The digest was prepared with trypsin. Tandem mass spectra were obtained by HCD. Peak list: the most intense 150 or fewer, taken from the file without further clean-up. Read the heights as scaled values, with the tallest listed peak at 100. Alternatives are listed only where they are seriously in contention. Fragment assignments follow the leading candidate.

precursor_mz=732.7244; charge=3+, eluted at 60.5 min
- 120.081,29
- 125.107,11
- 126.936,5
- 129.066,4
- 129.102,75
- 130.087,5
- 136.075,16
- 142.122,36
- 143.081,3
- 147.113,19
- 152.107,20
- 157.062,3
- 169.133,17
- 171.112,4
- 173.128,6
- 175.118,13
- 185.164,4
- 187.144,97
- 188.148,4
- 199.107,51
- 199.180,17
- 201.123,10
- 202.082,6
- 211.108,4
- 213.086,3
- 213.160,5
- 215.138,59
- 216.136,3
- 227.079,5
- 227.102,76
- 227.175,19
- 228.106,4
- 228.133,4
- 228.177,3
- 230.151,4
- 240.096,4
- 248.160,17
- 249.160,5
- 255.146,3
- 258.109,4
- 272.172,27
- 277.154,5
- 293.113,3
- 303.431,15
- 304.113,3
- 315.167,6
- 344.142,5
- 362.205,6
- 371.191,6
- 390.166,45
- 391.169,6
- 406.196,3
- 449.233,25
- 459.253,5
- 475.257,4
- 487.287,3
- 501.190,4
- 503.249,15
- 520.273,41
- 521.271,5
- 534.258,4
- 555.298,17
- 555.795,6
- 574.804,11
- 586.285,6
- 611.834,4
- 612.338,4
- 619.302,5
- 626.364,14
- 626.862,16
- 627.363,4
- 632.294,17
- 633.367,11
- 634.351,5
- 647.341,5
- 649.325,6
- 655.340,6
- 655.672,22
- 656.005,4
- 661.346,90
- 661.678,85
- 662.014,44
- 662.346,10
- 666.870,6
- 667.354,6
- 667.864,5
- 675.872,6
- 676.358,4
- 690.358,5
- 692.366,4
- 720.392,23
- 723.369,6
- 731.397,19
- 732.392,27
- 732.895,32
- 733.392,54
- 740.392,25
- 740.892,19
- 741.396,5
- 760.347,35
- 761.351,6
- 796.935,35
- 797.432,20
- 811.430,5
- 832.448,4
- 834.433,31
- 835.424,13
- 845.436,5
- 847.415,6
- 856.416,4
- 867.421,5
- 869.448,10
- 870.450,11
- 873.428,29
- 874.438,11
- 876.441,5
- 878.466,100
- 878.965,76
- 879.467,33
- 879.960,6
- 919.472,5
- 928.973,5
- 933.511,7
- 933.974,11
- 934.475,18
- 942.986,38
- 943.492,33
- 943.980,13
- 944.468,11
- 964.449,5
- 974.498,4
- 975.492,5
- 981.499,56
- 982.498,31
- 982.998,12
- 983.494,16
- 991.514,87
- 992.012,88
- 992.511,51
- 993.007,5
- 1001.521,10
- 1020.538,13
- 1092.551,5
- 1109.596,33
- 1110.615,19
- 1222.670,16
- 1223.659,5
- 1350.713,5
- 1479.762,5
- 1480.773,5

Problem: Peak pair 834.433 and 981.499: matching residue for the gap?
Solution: Observed difference: 147.066. Matching residue: phenylalanine (F). Residue mass: 147.068.

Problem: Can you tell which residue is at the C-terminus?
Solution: Lysine, symbol K.

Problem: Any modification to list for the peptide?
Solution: No, none to report.

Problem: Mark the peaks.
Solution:
| m/z | ion |
|---|---|
| 147.113 | y1 +K |
| 248.160 | y2 +T |
| 362.205 | y3 +N |
| 449.233 | y4 +S |
| 520.273 | y5 +A |
| 720.392 | y7 +SI |
| 834.433 | y8 +N |
| 981.499 | y9 +F |
| 1109.596 | y10 +K |
| 555.298 | y10++ |
| 1222.670 | y11 +I |
| 611.834 | y11++ |
| 675.872 | y12++ +Q |
| 1479.762 | y13 +E |
| 740.392 | y13++ |
| 796.935 | y14++ +L |
| 878.466 | y15++ +Y |
| 942.986 | y16++ +E |
| 991.514 | y17++ +P |
| 661.346 | y17+++ |
| 215.138 | b2 +LT |
| 129.102 | y1-H2O |
| 130.087 | y1-NH3 |
| 230.151 | y2-H2O |
| 503.249 | y5-NH3 |
| 1092.551 | y10-NH3 |
| 666.870 | y12-H2O++ |
| 667.354 | y12-NH3++ |
| 869.448 | y15-H2O++ |
| 933.974 | y16-H2O++ |
| 934.475 | y16-NH3++ |
| 586.285 | b5-H2O |
| 187.144 | a2 |
| 171.112 | int. TP-CO |
| 173.128 | int. SI-CO |
| 199.107 | int. TP |
| 201.123 | int. SI |
| 202.082 | int. NS |
| 227.102 | int. PE |
| 240.096 | int. EQ-H2O |
| 249.160 | int. YL-CO |
| 258.109 | int. EQ |
| 277.154 | int. YL |
| 293.113 | int. EY |
| 315.167 | int. NSI |
| 371.191 | int. LEQ |
| 390.166 | int. PEY |
| 406.196 | int. EYL |
| 534.258 | int. YLEQ |
| 632.294 | int. PEYLE |
| 760.347 | int. PEYLEQ |
| 120.081 | imm F |
| 136.075 | imm Y |
| 188.148 | a2 13C |
| 228.106 | int. PE 13C |
| 391.169 | int. PEY 13C |
| 521.271 | y5 13C |
| 555.795 | y10++ 13C |
| 612.338 | y11++ 13C |
| 661.678 | y17+++ 13C |
| 662.014 | y17+++ 13C2 |
| 662.346 | y17+++ 13C3 |
| 740.892 | y13++ 13C |
| 741.396 | y13++ 13C2 |
| 761.351 | int. PEYLEQ 13C |
| 797.432 | y14++ 13C |
| 878.965 | y15++ 13C |
| 879.467 | y15++ 13C2 |
| 943.492 | y16++ 13C |
| 982.498 | y9 13C |
| 983.494 | y9 13C2 |
| 992.012 | y17++ 13C |
| 992.511 | y17++ 13C2 |
| 993.007 | y17++ 13C3 |
| 1480.773 | y13 13C |

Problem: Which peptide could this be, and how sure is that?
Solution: LTPEYLEQIKFNSIASNTK - 99%